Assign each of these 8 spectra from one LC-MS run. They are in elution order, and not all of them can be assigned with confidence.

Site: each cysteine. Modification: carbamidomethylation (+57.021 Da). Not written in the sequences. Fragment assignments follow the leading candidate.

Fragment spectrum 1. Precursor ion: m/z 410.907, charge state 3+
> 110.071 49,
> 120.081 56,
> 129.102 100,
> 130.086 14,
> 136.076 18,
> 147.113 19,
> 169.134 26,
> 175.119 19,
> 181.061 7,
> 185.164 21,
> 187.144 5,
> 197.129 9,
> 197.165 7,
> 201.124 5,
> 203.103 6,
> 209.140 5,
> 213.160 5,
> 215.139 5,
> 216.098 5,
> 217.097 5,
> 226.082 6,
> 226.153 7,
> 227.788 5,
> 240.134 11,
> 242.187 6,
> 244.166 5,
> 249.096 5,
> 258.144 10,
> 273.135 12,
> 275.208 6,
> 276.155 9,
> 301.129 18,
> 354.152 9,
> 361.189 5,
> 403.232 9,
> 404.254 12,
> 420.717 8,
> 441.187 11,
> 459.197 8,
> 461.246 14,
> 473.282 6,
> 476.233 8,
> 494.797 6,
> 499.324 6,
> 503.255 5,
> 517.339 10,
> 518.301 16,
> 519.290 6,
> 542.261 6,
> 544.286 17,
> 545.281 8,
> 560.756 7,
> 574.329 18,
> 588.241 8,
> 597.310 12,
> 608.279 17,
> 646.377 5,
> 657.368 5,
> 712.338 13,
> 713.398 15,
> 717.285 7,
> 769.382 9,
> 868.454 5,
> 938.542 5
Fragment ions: 147.113 -> y1 | 275.208 -> y2 | 517.339 -> y4 | 242.187 -> b2 | 129.102 -> y1-H2O | 130.086 -> y1-NH3 | 499.324 -> y4-H2O
Possible sequences:
1) KITEQNELKK: 90%
Another precursor seems to contribute: HYASEEIKEK (3+), giving 276.155 -> y2 | 301.129 -> b2 | 459.197 -> b4 | 588.241 -> b5 | 646.377 -> y5 | 717.285 -> b6

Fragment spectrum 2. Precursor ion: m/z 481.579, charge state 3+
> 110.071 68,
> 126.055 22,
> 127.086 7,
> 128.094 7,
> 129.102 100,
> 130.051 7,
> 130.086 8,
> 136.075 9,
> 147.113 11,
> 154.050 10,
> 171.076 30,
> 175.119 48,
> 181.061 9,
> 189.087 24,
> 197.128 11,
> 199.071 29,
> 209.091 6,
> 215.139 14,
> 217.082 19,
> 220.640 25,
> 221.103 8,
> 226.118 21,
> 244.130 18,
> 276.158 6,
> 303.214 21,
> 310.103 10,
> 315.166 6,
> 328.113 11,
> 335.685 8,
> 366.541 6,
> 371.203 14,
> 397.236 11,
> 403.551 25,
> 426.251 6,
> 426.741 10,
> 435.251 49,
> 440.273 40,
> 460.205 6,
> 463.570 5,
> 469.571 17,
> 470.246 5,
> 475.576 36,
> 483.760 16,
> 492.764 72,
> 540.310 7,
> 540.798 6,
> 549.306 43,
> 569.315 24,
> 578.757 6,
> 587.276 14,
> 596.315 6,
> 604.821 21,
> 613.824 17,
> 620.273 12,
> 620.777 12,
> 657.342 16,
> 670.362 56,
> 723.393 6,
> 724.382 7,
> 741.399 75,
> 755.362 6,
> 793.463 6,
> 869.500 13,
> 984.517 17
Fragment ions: 175.119 -> y1 | 303.214 -> y2 | 440.273 -> y3 | 220.640 -> y3^2+ | 569.315 -> y4 | 670.362 -> y5 | 335.685 -> y5^2+ | 741.399 -> y6 | 371.203 -> y6^2+ | 869.500 -> y7 | 435.251 -> y7^2+ | 984.517 -> y8 | 492.764 -> y8^2+ | 549.306 -> y9^2+ | 366.541 -> y9^3+ | 613.824 -> y10^2+ | 657.342 -> y11^2+ | 217.082 -> b2 | 276.158 -> y4-H2O^2+ | 723.393 -> y6-H2O | 426.741 -> y7-NH3^2+ | 483.760 -> y8-H2O^2+ | 540.798 -> y9-NH3^2+ | 604.821 -> y10-H2O^2+ | 199.071 -> b2-H2O | 328.113 -> b3-H2O | 755.362 -> b7-H2O | 189.087 -> a2 | 475.576 -> p-H2O^3+ | 244.130 -> int DK | 315.166 -> int DKA | 110.071 -> imm. H
Possible sequences:
1) ESEIDKATEHKR: 99%

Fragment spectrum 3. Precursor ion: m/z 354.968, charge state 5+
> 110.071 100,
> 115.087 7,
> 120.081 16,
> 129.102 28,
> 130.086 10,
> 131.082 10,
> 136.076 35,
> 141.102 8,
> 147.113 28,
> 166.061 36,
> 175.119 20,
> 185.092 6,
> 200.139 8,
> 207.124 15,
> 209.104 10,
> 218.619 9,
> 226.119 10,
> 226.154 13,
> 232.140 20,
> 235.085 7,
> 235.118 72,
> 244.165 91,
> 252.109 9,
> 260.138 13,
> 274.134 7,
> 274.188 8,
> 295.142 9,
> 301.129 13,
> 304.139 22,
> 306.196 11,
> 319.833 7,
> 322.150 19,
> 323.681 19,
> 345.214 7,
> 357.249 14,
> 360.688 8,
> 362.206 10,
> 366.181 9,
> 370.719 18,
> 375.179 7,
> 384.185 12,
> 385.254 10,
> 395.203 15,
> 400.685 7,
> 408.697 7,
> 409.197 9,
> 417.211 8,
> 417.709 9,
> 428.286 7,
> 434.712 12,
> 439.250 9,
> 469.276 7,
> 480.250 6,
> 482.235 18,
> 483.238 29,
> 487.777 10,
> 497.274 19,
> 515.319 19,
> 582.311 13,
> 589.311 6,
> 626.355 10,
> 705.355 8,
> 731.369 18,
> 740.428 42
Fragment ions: 175.119 -> y1 | 731.369 -> y5 | 366.181 -> y5^2+ | 434.712 -> y6^2+ | 480.250 -> b5 | 110.071 -> imm. H | 136.076 -> imm. Y
Possible sequences:
1) LAHSAEMYHYQHQR: 65%
Another precursor seems to contribute: SPHPQSALPK (3+), giving 147.113 -> y1 | 185.092 -> b2 | 244.165 -> y2 | 322.150 -> b3 | 357.249 -> y3 | 428.286 -> y4 | 515.319 -> y5 | 740.428 -> y7

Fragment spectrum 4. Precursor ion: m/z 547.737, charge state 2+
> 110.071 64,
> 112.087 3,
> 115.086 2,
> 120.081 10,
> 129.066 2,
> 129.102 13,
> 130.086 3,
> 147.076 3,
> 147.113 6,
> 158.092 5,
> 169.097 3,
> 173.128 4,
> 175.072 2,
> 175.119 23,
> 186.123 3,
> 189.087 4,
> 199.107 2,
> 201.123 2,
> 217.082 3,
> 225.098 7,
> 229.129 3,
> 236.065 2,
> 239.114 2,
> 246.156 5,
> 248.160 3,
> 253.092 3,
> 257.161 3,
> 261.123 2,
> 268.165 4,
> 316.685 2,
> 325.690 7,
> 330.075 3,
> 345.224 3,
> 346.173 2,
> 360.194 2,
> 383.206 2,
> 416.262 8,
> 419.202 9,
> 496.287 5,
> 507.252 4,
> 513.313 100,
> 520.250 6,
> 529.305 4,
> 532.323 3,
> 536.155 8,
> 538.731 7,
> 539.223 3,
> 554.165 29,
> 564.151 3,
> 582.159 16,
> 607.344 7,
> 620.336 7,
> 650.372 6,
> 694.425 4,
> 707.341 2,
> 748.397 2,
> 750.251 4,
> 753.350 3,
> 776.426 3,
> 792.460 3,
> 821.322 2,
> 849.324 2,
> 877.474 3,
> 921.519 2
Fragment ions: 175.119 -> y1 | 246.156 -> y2 | 345.224 -> y3 | 416.262 -> y4 | 750.251 -> b6 | 849.324 -> b7 | 158.092 -> y1-NH3 | 229.129 -> y2-NH3 | 821.322 -> a7 | 538.731 -> p-H2O^2+ | 539.223 -> p-NH3^2+ | 112.087 -> imm. R-NH3
Possible sequences:
1) CETCQAVAR: 90%

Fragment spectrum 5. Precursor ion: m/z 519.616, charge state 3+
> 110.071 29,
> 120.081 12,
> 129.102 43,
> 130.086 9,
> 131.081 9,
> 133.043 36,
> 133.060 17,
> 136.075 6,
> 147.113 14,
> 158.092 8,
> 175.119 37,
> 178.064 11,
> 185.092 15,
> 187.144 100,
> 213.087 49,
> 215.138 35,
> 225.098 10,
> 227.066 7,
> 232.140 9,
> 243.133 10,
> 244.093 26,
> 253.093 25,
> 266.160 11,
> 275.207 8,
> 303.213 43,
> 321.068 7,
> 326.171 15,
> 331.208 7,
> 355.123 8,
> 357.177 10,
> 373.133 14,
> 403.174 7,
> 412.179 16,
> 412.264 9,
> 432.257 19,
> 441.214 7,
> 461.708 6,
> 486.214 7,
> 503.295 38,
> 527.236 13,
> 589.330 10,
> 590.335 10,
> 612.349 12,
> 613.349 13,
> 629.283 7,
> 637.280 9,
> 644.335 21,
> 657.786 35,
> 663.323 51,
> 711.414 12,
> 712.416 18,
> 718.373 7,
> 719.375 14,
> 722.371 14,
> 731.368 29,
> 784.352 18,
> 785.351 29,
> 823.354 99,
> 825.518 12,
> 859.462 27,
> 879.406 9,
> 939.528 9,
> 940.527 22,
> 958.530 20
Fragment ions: 175.119 -> y1 | 303.213 -> y2 | 644.335 -> y5 | 731.368 -> y6 | 859.462 -> y7 | 958.530 -> y8 | 722.371 -> y12^2+ | 243.133 -> b2 | 486.214 -> b4 | 158.092 -> y1-NH3 | 940.527 -> y8-H2O | 215.138 -> a2 | 355.123 -> int EDQ-H2O | 357.177 -> int DQI | 373.133 -> int EDQ
Possible sequences:
1) IEDQIVKSPEDKR: 90%

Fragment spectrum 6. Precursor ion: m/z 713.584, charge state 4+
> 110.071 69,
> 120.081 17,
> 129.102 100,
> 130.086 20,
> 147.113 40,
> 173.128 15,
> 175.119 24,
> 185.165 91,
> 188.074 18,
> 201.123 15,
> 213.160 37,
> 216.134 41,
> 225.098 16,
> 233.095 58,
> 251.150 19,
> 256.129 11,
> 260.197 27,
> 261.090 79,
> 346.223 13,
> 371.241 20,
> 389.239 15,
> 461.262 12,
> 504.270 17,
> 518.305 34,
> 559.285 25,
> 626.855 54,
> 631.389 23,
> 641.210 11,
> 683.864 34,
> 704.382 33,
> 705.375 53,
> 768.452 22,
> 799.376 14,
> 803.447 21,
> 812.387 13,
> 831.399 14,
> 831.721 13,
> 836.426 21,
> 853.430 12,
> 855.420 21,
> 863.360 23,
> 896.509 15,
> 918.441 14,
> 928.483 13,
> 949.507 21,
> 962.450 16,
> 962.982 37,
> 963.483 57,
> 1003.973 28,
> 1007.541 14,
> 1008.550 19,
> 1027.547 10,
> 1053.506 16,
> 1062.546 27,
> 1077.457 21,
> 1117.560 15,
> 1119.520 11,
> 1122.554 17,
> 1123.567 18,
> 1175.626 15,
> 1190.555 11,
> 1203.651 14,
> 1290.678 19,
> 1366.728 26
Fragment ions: 175.119 -> y1 | 518.305 -> y5 | 631.389 -> y6 | 768.452 -> y7 | 896.509 -> y8 | 1027.547 -> y9 | 1366.728 -> y12 | 683.864 -> y12^2+ | 853.430 -> y15^2+ | 1003.973 -> y18^2+ | 1053.506 -> y19^2+ | 812.387 -> y22^3+ | 831.399 -> y23^3+ | 261.090 -> b2 | 233.095 -> a2 | 256.129 -> int GPT | 110.071 -> imm. H
Possible sequences:
1) MEVGPTMVGDEHSDPELMQHLGASKR: 99%

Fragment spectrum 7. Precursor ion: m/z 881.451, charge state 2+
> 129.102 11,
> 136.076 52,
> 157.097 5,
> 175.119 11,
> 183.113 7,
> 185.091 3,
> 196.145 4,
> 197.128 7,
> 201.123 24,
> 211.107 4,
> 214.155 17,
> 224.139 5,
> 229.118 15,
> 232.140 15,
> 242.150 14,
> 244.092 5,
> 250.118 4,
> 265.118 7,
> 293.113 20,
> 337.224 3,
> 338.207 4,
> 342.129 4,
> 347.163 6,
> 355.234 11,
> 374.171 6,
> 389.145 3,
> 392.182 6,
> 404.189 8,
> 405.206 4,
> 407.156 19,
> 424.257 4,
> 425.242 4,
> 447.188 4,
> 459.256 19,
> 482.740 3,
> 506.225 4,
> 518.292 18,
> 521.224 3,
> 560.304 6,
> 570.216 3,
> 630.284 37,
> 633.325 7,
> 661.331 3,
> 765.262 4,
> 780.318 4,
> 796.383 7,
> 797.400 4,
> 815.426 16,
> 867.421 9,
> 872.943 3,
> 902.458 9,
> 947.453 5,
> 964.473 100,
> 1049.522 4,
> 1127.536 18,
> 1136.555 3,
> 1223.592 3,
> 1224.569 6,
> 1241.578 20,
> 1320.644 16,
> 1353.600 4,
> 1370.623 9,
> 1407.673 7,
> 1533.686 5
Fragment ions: 459.256 -> y4 | 560.304 -> y5 | 815.426 -> y8 | 902.458 -> y9 | 1049.522 -> y10 | 1136.555 -> y11 | 1223.592 -> y12 | 1320.644 -> y13 | 1407.673 -> y14 | 242.150 -> b2 | 355.234 -> b3 | 129.102 -> y1-H2O | 224.139 -> b2-H2O | 337.224 -> b3-H2O | 338.207 -> b3-NH3 | 424.257 -> b4-H2O | 425.242 -> b4-NH3 | 214.155 -> a2 | 872.943 -> p-NH3^2+ | 506.225 -> int PSSFS
Possible sequences:
1) QLLSPSSFSPSATPSQK: 99%

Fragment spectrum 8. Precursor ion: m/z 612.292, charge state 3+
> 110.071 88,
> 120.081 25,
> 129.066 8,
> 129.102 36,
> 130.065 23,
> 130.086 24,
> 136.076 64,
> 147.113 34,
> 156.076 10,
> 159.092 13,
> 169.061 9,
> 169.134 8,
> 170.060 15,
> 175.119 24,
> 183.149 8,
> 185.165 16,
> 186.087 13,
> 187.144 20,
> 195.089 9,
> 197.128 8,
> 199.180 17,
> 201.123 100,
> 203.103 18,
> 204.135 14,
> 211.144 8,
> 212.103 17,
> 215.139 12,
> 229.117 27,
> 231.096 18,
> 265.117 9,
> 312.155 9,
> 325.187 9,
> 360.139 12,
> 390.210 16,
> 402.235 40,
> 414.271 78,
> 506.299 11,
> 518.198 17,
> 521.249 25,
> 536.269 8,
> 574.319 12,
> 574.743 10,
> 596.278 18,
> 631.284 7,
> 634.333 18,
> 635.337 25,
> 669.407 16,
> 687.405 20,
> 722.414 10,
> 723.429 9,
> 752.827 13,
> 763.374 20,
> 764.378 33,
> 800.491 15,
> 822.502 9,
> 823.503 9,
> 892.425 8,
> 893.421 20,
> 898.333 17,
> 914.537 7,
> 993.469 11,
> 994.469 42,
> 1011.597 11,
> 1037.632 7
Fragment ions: 147.113 -> y1 | 574.319 -> y5 | 687.405 -> y6 | 800.491 -> y7 | 195.089 -> b2 | 898.333 -> b8 | 518.198 -> b9^2+ | 574.743 -> b10^2+ | 631.284 -> b11^2+ | 752.827 -> b13^2+ | 129.102 -> y1-H2O | 130.086 -> y1-NH3 | 110.071 -> imm. H
Possible sequences:
1) HGNMEEAEHLLQDAIK: 90%
Another precursor seems to contribute: DITEEIMSGAR (2+), giving 175.119 -> y1 | 229.117 -> b2 | 390.210 -> y4 | 521.249 -> y5 | 634.333 -> y6 | 763.374 -> y7 | 892.425 -> y8 | 993.469 -> y9

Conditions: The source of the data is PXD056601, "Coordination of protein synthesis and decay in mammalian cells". The origin of the sample is Mus musculus. Digestion of the proteins employed trypsin. How were the spectra acquired? On Orbitrap Exploris 480, using HCD.